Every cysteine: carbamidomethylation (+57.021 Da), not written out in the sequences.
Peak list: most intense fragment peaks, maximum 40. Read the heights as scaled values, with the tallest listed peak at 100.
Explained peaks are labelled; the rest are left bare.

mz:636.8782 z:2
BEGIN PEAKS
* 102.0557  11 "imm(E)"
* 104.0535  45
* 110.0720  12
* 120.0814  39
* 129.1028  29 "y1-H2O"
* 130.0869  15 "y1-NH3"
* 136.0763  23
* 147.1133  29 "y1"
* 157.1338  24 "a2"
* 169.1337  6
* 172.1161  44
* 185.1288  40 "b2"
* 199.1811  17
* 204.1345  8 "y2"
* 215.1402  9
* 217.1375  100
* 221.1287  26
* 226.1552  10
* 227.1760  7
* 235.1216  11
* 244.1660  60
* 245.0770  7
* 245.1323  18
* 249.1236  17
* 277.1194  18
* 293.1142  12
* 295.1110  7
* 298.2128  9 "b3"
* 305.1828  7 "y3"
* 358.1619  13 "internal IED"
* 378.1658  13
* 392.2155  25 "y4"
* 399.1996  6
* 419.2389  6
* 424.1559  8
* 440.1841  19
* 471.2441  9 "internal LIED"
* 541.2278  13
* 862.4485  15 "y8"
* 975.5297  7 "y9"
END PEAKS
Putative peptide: IALIEDLISTGK (confidence 99%)
Elemental formula: C57H101N13O19
Explained intensity: 30%
Backbone bonds with an ion: 7 of 11
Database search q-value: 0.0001
From protein: Orotate phosphoribosyltransferase (pyrE, A0AA87NTF4)
Precursor neutral mass: 1271.742 Da

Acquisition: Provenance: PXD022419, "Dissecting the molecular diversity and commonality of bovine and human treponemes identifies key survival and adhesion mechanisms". Experimental condition: organism: Treponema sp. T19; material: cell pellet. Protein cleavage by trypsin. Run on Q Exactive.